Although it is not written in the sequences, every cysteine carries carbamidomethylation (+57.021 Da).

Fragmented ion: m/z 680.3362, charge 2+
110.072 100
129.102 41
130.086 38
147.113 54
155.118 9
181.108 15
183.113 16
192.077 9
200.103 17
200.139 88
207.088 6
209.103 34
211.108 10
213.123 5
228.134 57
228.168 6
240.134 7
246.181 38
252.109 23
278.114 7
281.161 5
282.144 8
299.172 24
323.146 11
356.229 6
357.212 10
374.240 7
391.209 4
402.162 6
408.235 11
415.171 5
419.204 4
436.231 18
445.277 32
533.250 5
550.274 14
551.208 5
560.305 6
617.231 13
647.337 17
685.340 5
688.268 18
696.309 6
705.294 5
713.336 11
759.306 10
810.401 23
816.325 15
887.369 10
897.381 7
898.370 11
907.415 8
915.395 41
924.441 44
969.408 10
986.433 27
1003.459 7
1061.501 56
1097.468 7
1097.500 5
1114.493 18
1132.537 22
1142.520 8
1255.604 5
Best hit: NLAHNYSDAQVK - 0.99
Modifications: none
Chemical formula: C58H90N18O20
Calculated mass: 1358.6579 Da
Precursor mass error: -0.0 ppm
Bonds covered: 10 of 11
Measured neutral mass: 1358.658 Da
Residues whose order the peaks leave open: N1-L2
Peak annotations:
110.072 100 imm. H
129.102 41 y1-18
130.086 38 y1-17
147.113 54 y1
155.118 9 unknown
181.108 15 int AH-28
183.113 16 unknown
192.077 9 unknown
200.103 17 int AQ
200.139 88 a2
207.088 6 unknown
209.103 34 int AH
211.108 10 b2-17
213.123 5 unknown
228.134 57 b2
228.168 6 unknown
240.134 7 unknown
246.181 38 y2
252.109 23 int HN
278.114 7 int NY
281.161 5 b3-18
282.144 8 b3-17
299.172 24 b3
323.146 11 int AHN
356.229 6 y3-18
357.212 10 y3-17
374.240 7 y3
391.209 4 unknown
402.162 6 int SDAQ
408.235 11 a4
415.171 5 int HNY
419.204 4 b4-17
436.231 18 b4
445.277 32 y4
533.250 5 b5-17
550.274 14 b5
551.208 5 unknown
560.305 6 y5
617.231 13 unknown
647.337 17 y6
685.340 5 a6
688.268 18 unknown
696.309 6 b6-17
705.294 5 unknown
713.336 11 b6
759.306 10 unknown
810.401 23 y7
816.325 15 unknown
887.369 10 unknown
897.381 7 b8-18
898.370 11 b8-17
907.415 8 y8-17
915.395 41 b8
924.441 44 y8
969.408 10 b9-17
986.433 27 b9
1003.459 7 unknown
1061.501 56 y9
1097.468 7 b10-17
1097.500 5 unknown
1114.493 18 b10
1132.537 22 y10
1142.520 8 unknown
1255.604 5 unknown

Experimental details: The study's record names Spodoptera frugiperda and Trichoplusia ni. Recorded for this sample: strain: Sf21; material: cells; extract: tryptic peptides, high pH reversed-phase prefractionated; method: MaxQuant Andromeda peak list, HCD FTMS. The proteins had been digested by trypsin. Fragment m/z values are singly charged equivalents where a charge could be assigned, and as recorded otherwise.